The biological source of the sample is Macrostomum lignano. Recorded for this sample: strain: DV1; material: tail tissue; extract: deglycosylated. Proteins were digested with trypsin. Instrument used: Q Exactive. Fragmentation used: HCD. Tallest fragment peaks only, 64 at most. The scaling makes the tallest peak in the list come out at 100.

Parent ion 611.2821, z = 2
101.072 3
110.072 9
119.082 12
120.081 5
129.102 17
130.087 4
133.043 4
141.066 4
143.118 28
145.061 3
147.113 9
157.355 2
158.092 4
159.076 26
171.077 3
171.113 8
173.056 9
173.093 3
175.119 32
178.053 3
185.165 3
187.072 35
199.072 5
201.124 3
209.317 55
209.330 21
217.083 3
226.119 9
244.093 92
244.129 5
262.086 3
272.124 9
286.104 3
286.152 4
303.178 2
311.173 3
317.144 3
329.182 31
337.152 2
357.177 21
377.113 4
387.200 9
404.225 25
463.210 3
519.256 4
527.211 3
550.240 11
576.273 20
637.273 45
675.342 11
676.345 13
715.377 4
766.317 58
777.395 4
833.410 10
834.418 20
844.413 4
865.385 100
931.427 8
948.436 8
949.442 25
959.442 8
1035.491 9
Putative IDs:
1. DAGIVESSC(cam)QR (0.99)
Mods: carbamidomethylation on C9
Elemental formula: C47H80N16O20S
Monoisotopic mass: 1220.5456 Da
Precursor error: +3.4 ppm
Explained intensity: 58%
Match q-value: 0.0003
Ion assignments: 865.39 y7; 244.09 b3; 766.32 y6; 637.27 y5; 187.07 b2; 175.12 y1; 329.18 a4; 143.12 int GI-CO; 159.08 a2; 357.18 b4; 550.24 y4; 1035.49 y9; 171.11 int GI; 199.07 int ES-H2O; 158.09 y1-NH3; 133.04 imm. C(cam); 286.15 y2-NH3; 101.07 imm. Q; 463.21 y3; 217.08 int ES; 303.18 y2